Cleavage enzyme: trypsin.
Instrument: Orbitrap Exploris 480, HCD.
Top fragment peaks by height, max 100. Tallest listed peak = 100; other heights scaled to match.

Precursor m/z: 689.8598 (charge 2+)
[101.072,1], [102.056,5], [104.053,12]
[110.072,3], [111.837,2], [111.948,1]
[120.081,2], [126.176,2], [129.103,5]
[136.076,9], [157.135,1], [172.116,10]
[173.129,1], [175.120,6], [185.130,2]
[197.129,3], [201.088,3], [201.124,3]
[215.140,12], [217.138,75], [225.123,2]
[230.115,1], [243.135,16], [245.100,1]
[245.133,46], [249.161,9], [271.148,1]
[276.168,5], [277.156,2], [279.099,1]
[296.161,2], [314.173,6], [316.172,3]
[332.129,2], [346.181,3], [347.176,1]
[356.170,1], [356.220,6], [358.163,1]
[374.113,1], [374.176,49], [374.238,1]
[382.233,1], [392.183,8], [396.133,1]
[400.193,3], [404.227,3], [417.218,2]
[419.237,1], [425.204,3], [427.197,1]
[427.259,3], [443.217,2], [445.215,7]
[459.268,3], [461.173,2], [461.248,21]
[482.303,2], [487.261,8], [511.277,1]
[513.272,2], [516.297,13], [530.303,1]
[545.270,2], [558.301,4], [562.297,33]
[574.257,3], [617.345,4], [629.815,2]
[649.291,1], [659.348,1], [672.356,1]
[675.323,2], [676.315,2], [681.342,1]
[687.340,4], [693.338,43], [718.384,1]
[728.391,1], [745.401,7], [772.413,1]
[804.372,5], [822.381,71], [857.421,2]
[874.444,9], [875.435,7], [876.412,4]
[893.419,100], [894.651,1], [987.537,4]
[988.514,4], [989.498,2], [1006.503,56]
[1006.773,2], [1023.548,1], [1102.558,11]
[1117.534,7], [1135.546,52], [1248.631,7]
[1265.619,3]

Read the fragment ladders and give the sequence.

The neutral mass is 1377.705 Da for the 2+ precursor at m/z 689.8598.

y series (read from the C-terminus; start 19.018, water plus a proton):
y1 175.120: +156.102 = R
y3 419.237: +244.117 = possibly F + P, or L/I + M
y4 516.297: +97.060 = P
y5 617.345: +101.048 = T
y6 745.401: +128.056 = Q
y7 874.444: +129.043 = E
y8 987.537: +113.093 = L/I
y9 1102.558: +115.021 = D
y10 1265.619: +163.061 = Y
The last y ion falls 113.09 short of MH+, which corresponds to L/I

b ions: N-terminus first, starting mass one proton (1.007):
b2 277.156: +276.149 = possibly L/I + Y
b3 392.183: +115.027 = D

What the steps support is LYDLEQTP[244.117]R; they leave the rest open. L = Leu or Ile.

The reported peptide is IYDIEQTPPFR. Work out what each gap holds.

PF weighs 244.121, for the gap of 244.117.
The peptide's calculated mass is 1377.693 Da.

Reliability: confident, 99%
Labelled peaks:
374.176  b3-H2O
516.297  y4
1102.558  y9
874.444  y7
136.076  Y immonium
249.161  a2
487.261  b4-H2O
392.183  b3
745.401  y6
175.120  y1
102.056  E immonium
617.345  y5
987.537  y8
1265.619  y10
277.156  b2
120.081  F immonium
857.421  y7-NH3
419.237  y3
681.342  p-NH3²⁺
101.072  Q immonium